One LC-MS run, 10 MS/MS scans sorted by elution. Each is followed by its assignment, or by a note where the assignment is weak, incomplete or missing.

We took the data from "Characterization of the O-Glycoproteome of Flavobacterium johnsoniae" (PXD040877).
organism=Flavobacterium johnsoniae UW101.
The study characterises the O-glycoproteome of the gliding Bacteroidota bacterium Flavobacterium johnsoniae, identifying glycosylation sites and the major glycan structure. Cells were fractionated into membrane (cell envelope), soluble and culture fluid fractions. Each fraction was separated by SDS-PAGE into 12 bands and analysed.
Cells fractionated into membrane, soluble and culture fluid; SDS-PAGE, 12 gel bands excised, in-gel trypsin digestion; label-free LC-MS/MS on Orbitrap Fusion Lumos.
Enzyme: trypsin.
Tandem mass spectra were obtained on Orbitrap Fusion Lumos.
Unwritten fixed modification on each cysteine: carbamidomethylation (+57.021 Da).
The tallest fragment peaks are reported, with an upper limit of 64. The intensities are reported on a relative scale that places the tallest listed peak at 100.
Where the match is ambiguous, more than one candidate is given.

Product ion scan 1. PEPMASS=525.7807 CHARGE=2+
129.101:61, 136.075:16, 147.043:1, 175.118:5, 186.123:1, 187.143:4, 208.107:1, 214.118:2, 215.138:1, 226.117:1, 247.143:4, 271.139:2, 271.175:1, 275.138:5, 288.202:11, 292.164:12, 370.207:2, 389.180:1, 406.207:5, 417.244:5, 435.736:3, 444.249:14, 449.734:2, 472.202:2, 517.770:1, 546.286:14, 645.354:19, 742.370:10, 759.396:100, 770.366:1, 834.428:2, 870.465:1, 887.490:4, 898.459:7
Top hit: YKNVEELR
Reliability: high
Precursor mass error: -3.5 ppm; Share of listed intensity explained: 72%; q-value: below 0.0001; Measured neutral mass: 1049.547 Da
Peak assignments: 136.075: immonium Y, 175.118: y1+, 186.123: int. NV-CO, 214.118: int. NV, 271.175: y2-NH3+, 275.138: b2-NH3+, 288.202: y2+, 292.164: b2+, 389.180: b3-NH3+, 406.207: b3+, 417.244: y3+, 435.736: y7-NH3++, 444.249: y7++, 472.202: int. NVEE, 546.286: y4+, 645.354: y5+, 742.370: y6-NH3+, 759.396: y6+, 870.465: y7-NH3+, 887.490: y7+

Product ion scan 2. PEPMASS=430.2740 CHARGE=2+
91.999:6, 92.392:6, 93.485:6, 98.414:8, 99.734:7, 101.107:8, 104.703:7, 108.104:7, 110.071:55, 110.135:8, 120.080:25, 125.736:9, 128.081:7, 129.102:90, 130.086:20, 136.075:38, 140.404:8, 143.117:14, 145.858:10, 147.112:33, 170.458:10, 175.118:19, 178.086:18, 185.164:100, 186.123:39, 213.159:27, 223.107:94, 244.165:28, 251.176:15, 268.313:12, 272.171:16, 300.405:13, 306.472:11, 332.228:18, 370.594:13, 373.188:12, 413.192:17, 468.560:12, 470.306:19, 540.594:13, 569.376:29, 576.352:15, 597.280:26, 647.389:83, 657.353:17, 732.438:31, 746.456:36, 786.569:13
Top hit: IVAMIGKK
Reliability: fairly high
Precursor mass error: -3.1 ppm; Share of listed intensity explained: 39%; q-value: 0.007; Measured neutral mass: 858.533 Da
Peak assignments: 101.107: immonium K, 129.102: y1-H2O+, 130.086: y1-NH3+, 147.112: y1+, 185.164: a2+, 213.159: b2+, 332.228: y3+, 373.188: int. AMIG, 576.352: y5+, 647.389: y6+, 746.456: y7+

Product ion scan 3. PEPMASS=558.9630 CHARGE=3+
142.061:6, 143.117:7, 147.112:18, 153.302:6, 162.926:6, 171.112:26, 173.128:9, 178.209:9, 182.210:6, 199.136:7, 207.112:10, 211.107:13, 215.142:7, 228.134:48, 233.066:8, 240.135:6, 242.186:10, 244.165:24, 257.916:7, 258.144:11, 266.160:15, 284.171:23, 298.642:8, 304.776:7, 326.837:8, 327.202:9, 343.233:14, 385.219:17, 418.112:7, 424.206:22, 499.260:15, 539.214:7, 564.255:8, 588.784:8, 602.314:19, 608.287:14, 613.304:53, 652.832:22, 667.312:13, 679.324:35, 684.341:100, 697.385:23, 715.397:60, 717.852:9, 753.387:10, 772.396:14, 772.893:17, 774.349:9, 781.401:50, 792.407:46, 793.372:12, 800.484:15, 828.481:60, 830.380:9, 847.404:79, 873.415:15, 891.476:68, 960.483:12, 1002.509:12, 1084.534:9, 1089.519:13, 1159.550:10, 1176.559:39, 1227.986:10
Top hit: IGSIKSEIYANNTHK
Reliability: high
Precursor mass error: -3.9 ppm; Share of listed intensity explained: 59%; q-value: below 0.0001; Measured neutral mass: 1673.867 Da
Peak assignments: 143.117: a2+, 147.112: y1+, 171.112: b2+, 240.135: b3-H2O+, 242.186: int. IK, 258.144: b3+, 266.160: y2-H2O+, 284.171: y2+, 298.642: y5-NH3++, 385.219: y3+, 424.206: y7++, 499.260: y4+, 588.784: y10++, 613.304: y5+, 652.832: y11++, 667.312: y6-NH3+, 684.341: y6+, 697.385: b7-H2O+, 715.397: b7+, 772.396: y14-H2O++, 772.893: y14-NH3++, 781.401: y14++, 800.484: a8+, 828.481: b8+, 830.380: y7-NH3+, 847.404: y7+, 960.483: y8+, 1176.559: y10+
Likely co-fragmented peptide: VQVIATSGSEK (2+, m/z 559.80): 228.134: b2+, 327.202: b3+, 608.287: y6+, 679.324: y7+, 792.407: y8+, 891.476: y9+

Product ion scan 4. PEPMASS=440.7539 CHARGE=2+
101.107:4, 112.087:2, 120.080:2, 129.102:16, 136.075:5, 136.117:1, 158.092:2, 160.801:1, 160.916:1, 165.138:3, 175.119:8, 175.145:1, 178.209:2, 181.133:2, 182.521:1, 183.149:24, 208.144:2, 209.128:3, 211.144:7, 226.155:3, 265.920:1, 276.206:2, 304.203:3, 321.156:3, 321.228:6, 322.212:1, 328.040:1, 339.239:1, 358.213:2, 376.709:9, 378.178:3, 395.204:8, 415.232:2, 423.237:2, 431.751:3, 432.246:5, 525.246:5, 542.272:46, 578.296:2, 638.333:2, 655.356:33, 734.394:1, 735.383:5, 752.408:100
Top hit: KPIFGYR
Reliability: high
Precursor mass error: -3.9 ppm; Share of listed intensity explained: 89%; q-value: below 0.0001; Measured neutral mass: 879.493 Da
Peak assignments: 101.107: a1+, 112.087: immonium R-NH3, 120.080: immonium F, 136.075: immonium Y, 158.092: y1-NH3+, 175.119: y1+, 183.149: int. PI-CO, 208.144: b2-H2O+, 209.128: b2-NH3+, 211.144: int. PI, 226.155: b2+, 321.156: y2-NH3+, 321.228: b3-H2O+, 322.212: b3-NH3+, 339.239: b3+, 358.213: int. PIF, 376.709: y6++, 378.178: y3-NH3+, 395.204: y3+, 415.232: int. PIFG, 431.751: parent-H2O++, 432.246: parent-NH3++, 525.246: y4-NH3+, 542.272: y4+, 578.296: int. PIFGY, 638.333: y5-NH3+, 655.356: y5+, 735.383: y6-NH3+, 752.408: y6+

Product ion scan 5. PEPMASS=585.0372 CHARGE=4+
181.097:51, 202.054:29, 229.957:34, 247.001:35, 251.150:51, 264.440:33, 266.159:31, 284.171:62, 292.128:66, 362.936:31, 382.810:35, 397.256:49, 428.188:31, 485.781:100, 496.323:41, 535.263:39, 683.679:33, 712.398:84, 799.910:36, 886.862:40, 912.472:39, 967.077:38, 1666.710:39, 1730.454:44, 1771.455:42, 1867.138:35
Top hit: YQDVKKEGFNSEEASEVIHK
Reliability: fairly high
Precursor mass error: -3.7 ppm; Share of listed intensity explained: 32%; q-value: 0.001; Measured neutral mass: 2336.120 Da
Peak assignments: 266.159: y2-H2O+, 284.171: y2+, 292.128: b2+, 397.256: y3+, 496.323: y4+, 712.398: y6+, 912.472: y8+

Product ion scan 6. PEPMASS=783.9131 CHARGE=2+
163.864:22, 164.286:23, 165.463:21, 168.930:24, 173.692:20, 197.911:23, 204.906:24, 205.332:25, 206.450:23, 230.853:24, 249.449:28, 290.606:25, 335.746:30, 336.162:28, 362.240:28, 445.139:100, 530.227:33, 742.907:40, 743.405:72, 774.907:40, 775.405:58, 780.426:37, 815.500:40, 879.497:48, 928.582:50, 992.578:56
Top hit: QADM[+15.9949]LLVM[+15.9949]GTISKK
Reliability: fairly high
Precursor mass error: -2.6 ppm; Share of listed intensity explained: 48%; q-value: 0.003; Measured neutral mass: 1565.812 Da
Peak assignments: 362.240: y3+, 445.139: b4-NH3+, 774.907: parent-H2O++, 775.405: parent-NH3++, 780.426: y7+, 815.500: y8-CH4SO+, 879.497: y8+, 928.582: y9-CH4SO+, 992.578: y9+

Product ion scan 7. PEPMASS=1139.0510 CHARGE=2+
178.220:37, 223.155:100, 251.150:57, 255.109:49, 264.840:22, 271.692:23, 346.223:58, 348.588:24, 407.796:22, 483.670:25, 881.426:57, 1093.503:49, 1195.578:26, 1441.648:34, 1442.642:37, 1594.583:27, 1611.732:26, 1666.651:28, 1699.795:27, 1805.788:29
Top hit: HILNTSGISNFPDAQYNMVR
Reliability: fairly high
Precursor mass error: -5.9 ppm; Share of listed intensity explained: 52%; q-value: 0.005; Measured neutral mass: 2276.087 Da
Peak assignments: 223.155: a2+, 251.150: b2+, 346.223: b3-H2O+, 881.426: y7+, 1093.503: y9+, 1441.648: y12+, 1442.642: y12+ isotope

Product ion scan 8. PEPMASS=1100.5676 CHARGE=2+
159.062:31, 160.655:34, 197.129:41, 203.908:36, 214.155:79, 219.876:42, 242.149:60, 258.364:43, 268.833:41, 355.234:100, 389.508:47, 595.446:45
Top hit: QLILGNGTM[+15.9949]QTTM[+15.9949]GVTYLVK
Reliability: low
Measured neutral mass: 2199.121 Da
Peak assignments: 214.155: a2+, 242.149: b2+, 355.234: b3+

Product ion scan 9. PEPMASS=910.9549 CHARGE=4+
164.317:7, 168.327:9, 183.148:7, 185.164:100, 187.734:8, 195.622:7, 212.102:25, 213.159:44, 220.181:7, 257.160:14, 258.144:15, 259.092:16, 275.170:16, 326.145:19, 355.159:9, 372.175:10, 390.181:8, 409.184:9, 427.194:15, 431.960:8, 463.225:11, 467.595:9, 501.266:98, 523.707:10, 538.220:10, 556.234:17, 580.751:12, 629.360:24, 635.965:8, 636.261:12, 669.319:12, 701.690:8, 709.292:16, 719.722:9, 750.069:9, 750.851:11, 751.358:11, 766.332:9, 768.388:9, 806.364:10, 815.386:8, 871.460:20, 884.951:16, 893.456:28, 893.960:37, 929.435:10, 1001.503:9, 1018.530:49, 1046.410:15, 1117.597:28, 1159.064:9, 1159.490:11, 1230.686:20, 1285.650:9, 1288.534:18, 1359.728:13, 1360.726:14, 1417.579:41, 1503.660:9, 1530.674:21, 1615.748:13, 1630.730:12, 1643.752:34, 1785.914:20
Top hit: VLSGDNDGERNTLEEILPNNTELVFNQKPEQK
Reliability: fairly high
Precursor mass error: -3.1 ppm; Share of listed intensity explained: 64%; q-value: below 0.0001; Measured neutral mass: 3639.790 Da
Peak assignments: 185.164: a2+, 212.102: int. PN, 213.159: b2+, 257.160: y2-H2O+, 258.144: y2-NH3+, 259.092: int. EE, 275.170: y2+, 326.145: int. PNN, 355.159: int. PEQ, 372.175: int. LEE, 427.194: int. PNNT, 501.266: y4+, 556.234: int. PNNTE, 629.360: y5+, 669.319: int. PNNTEL, 750.851: b14++, 751.358: b14++ isotope, 806.364: b15-H2O++, 871.460: y7+, 884.951: y15-NH3++, 893.456: y15++, 893.960: y15++ isotope, 1001.503: y8-NH3+, 1018.530: y8+, 1117.597: y9+, 1230.686: y10+, 1359.728: y11+, 1360.726: y11+ isotope, 1785.914: y15+

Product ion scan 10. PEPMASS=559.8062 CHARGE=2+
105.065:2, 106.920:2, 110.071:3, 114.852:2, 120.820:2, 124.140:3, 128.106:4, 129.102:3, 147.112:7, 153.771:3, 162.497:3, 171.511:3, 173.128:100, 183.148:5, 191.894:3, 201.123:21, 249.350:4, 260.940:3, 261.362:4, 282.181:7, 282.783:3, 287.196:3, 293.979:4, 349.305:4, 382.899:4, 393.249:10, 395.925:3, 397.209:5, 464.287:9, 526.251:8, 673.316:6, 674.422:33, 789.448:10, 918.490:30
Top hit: SIEDPLAFVK
Reliability: high
Precursor mass error: -3.6 ppm; Share of listed intensity explained: 74%; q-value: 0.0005; Measured neutral mass: 1117.598 Da
Peak assignments: 129.102: y1-H2O+, 147.112: y1+, 173.128: a2+, 201.123: b2+, 282.181: int. PLA, 393.249: y3+, 397.209: int. DPLA, 464.287: y4+, 674.422: y6+, 789.448: y7+, 918.490: y8+